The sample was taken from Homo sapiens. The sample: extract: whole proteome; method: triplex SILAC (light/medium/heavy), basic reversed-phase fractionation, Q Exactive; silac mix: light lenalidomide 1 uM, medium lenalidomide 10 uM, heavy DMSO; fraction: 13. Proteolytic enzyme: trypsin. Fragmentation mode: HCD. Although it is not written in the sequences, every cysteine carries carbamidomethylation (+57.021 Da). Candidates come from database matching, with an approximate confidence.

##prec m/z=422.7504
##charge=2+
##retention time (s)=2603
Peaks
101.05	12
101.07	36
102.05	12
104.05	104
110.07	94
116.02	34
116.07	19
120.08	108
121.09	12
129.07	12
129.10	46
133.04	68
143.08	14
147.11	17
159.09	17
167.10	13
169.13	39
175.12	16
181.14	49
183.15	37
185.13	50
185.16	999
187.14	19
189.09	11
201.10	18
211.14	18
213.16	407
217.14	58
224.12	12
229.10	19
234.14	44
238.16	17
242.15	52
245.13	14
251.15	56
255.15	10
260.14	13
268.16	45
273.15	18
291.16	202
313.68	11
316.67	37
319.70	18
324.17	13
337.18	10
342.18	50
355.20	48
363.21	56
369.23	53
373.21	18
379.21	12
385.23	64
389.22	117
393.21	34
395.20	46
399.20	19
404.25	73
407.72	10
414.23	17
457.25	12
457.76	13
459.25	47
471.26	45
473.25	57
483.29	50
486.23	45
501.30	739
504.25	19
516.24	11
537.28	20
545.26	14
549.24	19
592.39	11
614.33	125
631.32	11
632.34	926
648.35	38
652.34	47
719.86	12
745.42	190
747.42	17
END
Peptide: VIMPLGSK
Confidence in the match: high, 99%
Other possibilities: -
Molecular formula: C38H69N9O10S
Calculated monoisotopic mass: 843.4888 Da
Mass error: -3.0 ppm
Protein match: Biorientation of chromosomes in cell division protein 1-like 1 (BOD1L1, Q8NFC6)
Location: 1382-1389
Organism: Homo sapiens
Measured neutral mass: 843.486 Da
Order not fixed by the main ion series: none
Labelled peaks: y1 +K (147.11); y2 +S (234.14); y3 +G (291.16); y4 +L (404.25); y5 +P (501.30); y5++ (251.15); y6 +M (632.34); y6++ (316.67); y7 +I (745.42); b2 +VI (213.16); y1-H2O (129.10); y3-H2O (273.15); y5-H2O (483.29); y5-H2O++ (242.15); y6-H2O (614.33); a2 (185.16); p-NH3++ (414.23); int(PL-CO) (183.15); int(MP-CO) (201.10); int(PL) (211.14); int(IM-CO) (217.14); int(MP) (229.10); int(IM) (245.13); int(PLG) (268.16); int(IMP) (342.18); int(PLGS) (355.20); int(MPLG) (399.20); imm. M (104.05)